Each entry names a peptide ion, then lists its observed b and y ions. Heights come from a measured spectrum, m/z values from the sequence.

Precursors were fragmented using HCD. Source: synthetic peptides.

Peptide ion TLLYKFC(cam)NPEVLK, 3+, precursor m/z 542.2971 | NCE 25
705.8762: 100 "y11++"
649.3341: 27 "y10++"
215.1390: 24 "b2+"
567.8024: 12 "y9++"
1006.5026: 6 "y8+"
762.4182: 5 "y12++"
585.3607: 4 "y5+"
859.4342: 3 "y7+"
147.1128: 2 "y1+"
260.1969: 2 "y2+"
328.2231: 2 "b3+"
699.4036: 1 "y6+"
1134.5975: 1 "y9+"

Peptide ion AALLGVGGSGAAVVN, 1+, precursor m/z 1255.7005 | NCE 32
426.2711: 100 "b5+"
256.1656: 96 "b3+"
525.3395: 70 "b6+"
854.4730: 47 "b11+"
925.5101: 44 "b12+"
783.4359: 34 "b10+"
582.3610: 27 "b7+"
369.2496: 26 "b4+"
232.1292: 25 "y2+"
726.4145: 18 "b9+"
639.3824: 13 "b8+"
1024.5786: 9 "b13+"
133.0608: 8 "y1+"
143.0815: 8 "b2+"

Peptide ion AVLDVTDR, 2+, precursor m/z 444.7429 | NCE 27
718.3730: 100 "y6+"
605.2889: 58 "y5+"
171.1128: 37 "b2+"
490.2620: 32 "y4+"
391.1936: 12 "y3+"
175.1190: 7 "y1+"
359.6901: 7 "y6++"
284.1969: 3 "b3+"
399.2238: 3 "b4+"
290.1459: 2 "y2+"
817.4414: 2 "y7+"

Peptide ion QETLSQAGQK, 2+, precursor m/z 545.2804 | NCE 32
618.3206: 100 "y6+"
832.4523: 48 "y8+"
147.1128: 41 "y1+"
332.1928: 27 "y3+"
403.2299: 27 "y4+"
731.4046: 25 "y7+"
531.2885: 17 "y5+"
258.1085: 10 "b2+"
943.4479: 10 "b9+"
961.4949: 8 "y9+"
275.1714: 6 "y2+"

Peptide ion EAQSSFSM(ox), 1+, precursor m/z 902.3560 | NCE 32
253.0853: 100 "y2+"
166.0532: 35 "y1+"
400.1537: 31 "y3+"
329.1456: 19 "b3+"
416.1776: 9 "b4+"
487.1857: 9 "y4+"
574.2177: 8 "y5+"
201.0870: 5 "b2+"
702.2763: 5 "y6+"
503.2096: 4 "b5+"
737.3101: 2 "b7+"